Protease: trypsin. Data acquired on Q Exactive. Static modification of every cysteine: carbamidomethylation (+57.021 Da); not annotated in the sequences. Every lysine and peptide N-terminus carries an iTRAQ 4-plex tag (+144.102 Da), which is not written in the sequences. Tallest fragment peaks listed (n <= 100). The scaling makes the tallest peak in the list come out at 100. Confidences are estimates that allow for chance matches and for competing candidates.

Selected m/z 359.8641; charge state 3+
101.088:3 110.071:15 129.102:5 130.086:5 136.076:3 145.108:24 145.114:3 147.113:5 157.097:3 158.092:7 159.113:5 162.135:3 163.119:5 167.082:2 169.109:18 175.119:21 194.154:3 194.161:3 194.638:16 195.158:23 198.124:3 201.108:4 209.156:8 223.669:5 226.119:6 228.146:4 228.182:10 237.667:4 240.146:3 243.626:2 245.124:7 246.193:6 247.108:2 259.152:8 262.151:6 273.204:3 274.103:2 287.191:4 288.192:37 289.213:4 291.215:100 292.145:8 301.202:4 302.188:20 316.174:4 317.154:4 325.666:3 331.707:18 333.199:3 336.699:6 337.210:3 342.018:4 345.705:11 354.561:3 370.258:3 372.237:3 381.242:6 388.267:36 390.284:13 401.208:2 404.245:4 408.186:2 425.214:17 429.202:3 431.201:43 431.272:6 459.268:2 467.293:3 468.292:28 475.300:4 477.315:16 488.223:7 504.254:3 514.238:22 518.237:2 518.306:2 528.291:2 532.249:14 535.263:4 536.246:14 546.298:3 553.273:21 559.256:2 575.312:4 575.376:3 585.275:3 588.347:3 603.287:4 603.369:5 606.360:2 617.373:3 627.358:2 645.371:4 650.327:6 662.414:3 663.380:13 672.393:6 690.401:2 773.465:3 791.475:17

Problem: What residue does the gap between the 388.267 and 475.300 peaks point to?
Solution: The observed gap, 87.033, agrees with the residue mass of serine (S), 87.032.

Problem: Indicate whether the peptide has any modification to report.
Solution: No, there is none to report.

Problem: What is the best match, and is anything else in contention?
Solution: {"NGDTASPK": "near certain, 99%"}

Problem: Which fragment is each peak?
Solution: [(291.215, "y(1)"), (431.201, "b(3)"), (388.267, "y(2)"), (145.108, "whole tag"), (514.238, "b(4)-H2O"), (194.638, "y(2)++"), (532.249, "b(4)"), (259.152, "b(1)"), (316.174, "b(2)"), (475.300, "y(3)"), (603.287, "b(5)"), (585.275, "b(5)-H2O"), (273.204, "y(1)-H2O"), (504.254, "a(4)"), (370.258, "y(2)-H2O"), (274.103, "internal GDT")]

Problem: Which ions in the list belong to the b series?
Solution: b1, b2, b3, b4 and b5.

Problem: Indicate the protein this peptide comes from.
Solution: Protein disulfide-isomerase (P4hb, P09103), residues 109 to 116.

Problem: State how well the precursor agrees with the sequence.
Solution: Since the calculated m/z is 359.8641, the error works out to -0.1 ppm.